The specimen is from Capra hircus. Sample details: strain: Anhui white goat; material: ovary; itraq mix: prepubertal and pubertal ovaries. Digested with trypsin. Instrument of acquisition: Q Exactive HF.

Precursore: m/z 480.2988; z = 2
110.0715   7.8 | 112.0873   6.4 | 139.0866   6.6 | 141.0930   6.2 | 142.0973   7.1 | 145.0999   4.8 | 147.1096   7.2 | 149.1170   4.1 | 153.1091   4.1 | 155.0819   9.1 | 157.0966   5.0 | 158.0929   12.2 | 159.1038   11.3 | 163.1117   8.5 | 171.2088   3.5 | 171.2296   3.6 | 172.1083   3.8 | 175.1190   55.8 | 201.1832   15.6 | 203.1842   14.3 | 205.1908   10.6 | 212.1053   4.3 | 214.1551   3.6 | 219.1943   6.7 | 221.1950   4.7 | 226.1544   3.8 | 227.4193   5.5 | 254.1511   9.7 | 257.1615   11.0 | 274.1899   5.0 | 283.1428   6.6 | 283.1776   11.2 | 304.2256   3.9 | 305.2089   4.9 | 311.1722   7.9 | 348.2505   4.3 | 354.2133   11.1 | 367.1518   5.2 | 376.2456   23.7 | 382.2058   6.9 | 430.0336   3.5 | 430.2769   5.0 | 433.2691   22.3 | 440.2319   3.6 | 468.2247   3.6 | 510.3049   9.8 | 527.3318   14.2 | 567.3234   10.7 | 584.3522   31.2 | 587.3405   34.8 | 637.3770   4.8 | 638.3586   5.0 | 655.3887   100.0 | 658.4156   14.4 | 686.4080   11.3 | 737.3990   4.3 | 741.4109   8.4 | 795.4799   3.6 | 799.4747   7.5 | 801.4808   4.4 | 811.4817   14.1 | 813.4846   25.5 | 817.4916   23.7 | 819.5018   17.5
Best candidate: [+304.2054]-AGPGVVR
Assignment confidence: 99%
Molecular formula: C35[13C]7H74N13[15N]O11 | Theoretical neutral mass: 958.5867 Da | Measured neutral mass: 958.583 Da
Labelled peaks:
* 112.0873 = Imm-R-17
* 158.0929 = y1-17
* 175.1190 = y1
* 254.1511 = internal-PGV
* 257.1615 = y2-17
* 274.1899 = y2
* 311.1722 = internal-GPGV
* 348.2505 = a1
* 376.2456 = b1
* 430.2769 = y4
* 433.2691 = b2
* 510.3049 = y5-17
* 527.3318 = y5
* 567.3234 = y6-17
* 584.3522 = y6
* 587.3405 = b4
* 658.4156 = a5
* 686.4080 = b5